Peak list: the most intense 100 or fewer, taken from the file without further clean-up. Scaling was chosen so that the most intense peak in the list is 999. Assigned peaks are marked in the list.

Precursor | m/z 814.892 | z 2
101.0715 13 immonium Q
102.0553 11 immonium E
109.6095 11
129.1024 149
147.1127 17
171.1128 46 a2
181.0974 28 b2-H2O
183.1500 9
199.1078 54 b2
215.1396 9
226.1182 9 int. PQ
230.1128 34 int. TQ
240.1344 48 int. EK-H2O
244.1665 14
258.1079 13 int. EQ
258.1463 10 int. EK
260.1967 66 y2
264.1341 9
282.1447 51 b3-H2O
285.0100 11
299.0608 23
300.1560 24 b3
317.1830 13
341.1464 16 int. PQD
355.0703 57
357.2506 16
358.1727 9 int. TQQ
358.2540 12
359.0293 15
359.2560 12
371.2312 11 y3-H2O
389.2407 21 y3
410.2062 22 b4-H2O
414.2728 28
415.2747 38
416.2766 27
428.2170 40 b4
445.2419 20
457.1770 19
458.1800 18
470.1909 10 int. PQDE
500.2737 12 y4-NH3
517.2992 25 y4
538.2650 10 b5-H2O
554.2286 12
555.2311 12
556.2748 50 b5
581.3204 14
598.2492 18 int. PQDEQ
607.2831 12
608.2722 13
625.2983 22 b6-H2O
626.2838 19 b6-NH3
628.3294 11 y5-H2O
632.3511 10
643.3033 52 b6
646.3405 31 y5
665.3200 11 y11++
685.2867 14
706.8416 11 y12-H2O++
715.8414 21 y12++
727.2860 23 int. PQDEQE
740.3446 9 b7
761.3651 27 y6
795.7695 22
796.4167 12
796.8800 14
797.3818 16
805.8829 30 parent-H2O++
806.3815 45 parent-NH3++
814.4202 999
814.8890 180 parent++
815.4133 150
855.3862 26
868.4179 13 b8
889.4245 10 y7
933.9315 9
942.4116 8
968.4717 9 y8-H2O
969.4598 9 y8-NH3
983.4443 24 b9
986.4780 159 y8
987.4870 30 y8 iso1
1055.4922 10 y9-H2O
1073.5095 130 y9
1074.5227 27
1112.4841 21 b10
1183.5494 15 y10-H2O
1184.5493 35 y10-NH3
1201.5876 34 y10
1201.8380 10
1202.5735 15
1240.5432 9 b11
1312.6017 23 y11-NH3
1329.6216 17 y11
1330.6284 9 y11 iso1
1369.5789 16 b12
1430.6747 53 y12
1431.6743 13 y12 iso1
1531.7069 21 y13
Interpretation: PTTQQSPQDEQEKL
Confidence: near certain, 99%
Could also be: none in contention
Intensity explained: 48%
Backbone bonds with an ion: 12 of 13
Source protein: Vacuolar protein sorting-associated protein 35 (VPS35, Q96QK1)
Protein positions: 2-15
Termini: one end was not made by the enzyme
Stretches of unproven order: K13-L14

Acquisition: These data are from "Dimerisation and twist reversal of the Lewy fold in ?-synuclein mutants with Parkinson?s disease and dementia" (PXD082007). The sample was sourced from Homo sapiens. Recorded for this sample: material: brain; extract: sarkosyl-insoluble fraction; method: label-free LC-MS/MS, Q Exactive Plus. Proteins were cut into peptides with trypsin. Ions fragmented via HCD.